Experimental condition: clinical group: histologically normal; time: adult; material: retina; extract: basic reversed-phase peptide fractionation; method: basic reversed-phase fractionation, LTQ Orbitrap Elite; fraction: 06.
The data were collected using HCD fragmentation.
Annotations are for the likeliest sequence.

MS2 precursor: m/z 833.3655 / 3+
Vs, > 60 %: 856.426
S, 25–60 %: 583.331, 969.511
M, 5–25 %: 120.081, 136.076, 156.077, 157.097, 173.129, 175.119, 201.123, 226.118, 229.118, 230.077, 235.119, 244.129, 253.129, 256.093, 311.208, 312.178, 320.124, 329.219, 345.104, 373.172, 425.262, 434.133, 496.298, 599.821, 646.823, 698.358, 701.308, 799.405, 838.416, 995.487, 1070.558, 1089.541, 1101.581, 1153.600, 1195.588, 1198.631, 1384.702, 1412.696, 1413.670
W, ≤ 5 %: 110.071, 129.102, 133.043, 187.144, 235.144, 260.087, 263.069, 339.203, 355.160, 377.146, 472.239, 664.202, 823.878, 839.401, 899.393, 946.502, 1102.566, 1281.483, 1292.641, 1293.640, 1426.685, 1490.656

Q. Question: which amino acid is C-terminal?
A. That is arginine (R).

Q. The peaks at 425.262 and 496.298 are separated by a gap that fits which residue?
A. The step is 71.036; alanine (A) has residue mass 71.037 and matches it.

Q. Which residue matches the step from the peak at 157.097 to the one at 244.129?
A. Gap of 87.032 observed, consistent with residue mass 87.032 for serine (S).

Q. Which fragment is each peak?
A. {"175.119": "y1 +R", "312.178": "y2 +H", "425.262": "y3 +L", "496.298": "y4 +A", "583.331": "y5 +S", "698.358": "y6 +D", "799.405": "y7 +T", "856.426": "y8 +G", "969.511": "y9 +I", "1070.558": "y10 +T", "899.393": "y16(2+)", "157.097": "b2 +VG", "244.129": "b3 +S", "472.239": "b5 +ID", "701.308": "b7 +ND", "838.416": "y8-H2O", "839.401": "y8-NH3", "1153.600": "y11-CH4SO", "1426.685": "y14-CH4SO", "226.118": "b3-H2O", "339.203": "b4-H2O", "129.102": "a2", "173.129": "int. SI-CO", "201.123": "int. SI", "229.118": "int. ID", "230.077": "int. DN", "263.069": "int. DM[Oxidation]", "345.104": "int. DND", "373.172": "int. GSID", "377.146": "int. NDF", "434.133": "int. C[Carbamidomethyl]GTD", "110.071": "Imm-H", "120.081": "Imm-F", "133.043": "Imm-C(cam)"}

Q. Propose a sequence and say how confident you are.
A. VGSIDNDFC[Carbamidomethyl]GTDM[Oxidation]TIGTDSALHR
ID confidence: 99%

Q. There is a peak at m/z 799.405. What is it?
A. m/z 799.405 is labelled y7, which refers to the last 7 residues (TDSALHR), charge 1+.

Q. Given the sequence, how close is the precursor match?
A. The calculated m/z is 833.3689, so the error is -4.1 ppm.

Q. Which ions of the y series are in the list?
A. y1, y2, y3, y4, y5, y6, y7, y8, y9, y10 and y16.